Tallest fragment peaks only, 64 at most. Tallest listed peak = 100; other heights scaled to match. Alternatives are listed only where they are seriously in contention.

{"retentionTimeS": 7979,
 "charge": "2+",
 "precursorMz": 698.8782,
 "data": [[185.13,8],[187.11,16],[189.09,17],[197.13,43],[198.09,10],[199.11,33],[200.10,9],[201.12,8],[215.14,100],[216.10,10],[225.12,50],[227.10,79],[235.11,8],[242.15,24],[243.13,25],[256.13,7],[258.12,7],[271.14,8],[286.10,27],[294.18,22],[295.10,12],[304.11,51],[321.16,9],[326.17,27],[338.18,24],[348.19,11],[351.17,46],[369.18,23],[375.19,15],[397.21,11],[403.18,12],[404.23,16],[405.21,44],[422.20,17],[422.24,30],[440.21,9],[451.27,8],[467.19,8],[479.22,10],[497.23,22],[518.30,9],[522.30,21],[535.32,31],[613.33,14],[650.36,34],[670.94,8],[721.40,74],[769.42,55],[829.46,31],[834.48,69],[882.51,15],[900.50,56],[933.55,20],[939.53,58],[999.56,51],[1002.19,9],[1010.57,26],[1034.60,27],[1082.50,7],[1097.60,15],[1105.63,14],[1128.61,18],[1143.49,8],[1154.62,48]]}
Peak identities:
internal GSA-H2O	198.09
a_2	215.14
internal GSA	216.10
b_2-H2O	225.12
internal AGL	242.15
b_2	243.13
y_2	294.18
internal LAY	348.19
b_4-H2O	369.18
y_3-H2O	404.23
y_3-NH3	405.21
y_3	422.24
b_5-H2O	440.21
b_6-H2O	497.23
y_4-NH3	518.30
y_4	535.32
y_6	769.42
y_7	882.51
y_8	939.53
y_9	1010.57
y_10	1097.60
y_11	1154.62
What it could be: {"ELGSAGLAYIQFK": 0.99}
Mods: none | Precursor error: +1.5 ppm | Share of listed intensity explained: 40% | Cleavages seen: 9 of 12 | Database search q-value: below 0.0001 | Order taken from the database: E1-L2, A8-Y9, F12-K13

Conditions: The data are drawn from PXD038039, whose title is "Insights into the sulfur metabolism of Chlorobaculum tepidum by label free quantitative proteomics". The sample material stems from Chlorobaculum tepidum TLS. The sample: material: whole cell lysate; time: 40 hours post incubation. Cleavage enzyme: trypsin. The experiment used HCD for fragmentation.